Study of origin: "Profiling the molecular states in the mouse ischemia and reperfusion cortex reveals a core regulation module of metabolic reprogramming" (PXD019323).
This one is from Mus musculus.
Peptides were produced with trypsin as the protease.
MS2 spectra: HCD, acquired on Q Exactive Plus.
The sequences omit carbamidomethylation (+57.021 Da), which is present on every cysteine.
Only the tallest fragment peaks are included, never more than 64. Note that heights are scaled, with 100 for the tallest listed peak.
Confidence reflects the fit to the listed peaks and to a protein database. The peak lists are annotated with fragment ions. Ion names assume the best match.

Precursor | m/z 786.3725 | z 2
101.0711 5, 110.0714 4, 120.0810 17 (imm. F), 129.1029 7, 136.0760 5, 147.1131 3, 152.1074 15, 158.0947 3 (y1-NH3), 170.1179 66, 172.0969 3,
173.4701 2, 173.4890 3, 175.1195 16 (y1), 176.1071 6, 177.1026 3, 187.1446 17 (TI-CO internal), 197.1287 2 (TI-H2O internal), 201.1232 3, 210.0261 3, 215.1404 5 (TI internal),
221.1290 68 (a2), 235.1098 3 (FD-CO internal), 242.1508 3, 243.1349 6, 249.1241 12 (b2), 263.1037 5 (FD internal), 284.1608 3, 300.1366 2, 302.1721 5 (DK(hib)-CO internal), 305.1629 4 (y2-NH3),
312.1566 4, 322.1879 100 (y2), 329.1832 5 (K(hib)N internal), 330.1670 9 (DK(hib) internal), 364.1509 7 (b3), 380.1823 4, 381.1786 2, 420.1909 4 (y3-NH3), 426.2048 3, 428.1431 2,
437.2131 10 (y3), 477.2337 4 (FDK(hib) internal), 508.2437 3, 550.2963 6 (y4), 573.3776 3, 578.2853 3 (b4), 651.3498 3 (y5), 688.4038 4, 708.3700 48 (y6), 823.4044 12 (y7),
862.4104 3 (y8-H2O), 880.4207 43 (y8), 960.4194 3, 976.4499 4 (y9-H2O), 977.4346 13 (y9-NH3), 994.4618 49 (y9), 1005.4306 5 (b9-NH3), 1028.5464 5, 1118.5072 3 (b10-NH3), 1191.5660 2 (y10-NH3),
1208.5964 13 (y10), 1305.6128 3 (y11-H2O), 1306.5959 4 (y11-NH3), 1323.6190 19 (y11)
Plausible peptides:
1. TFDK(hib)NGDGTIDFR	good, 90%
Calculated monoisotopic mass: 1570.7264 Da | Cleavages seen: 11 of 12 | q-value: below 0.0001 | Measured neutral mass: 1570.730 Da | Order not shown by the fragments: T1-F2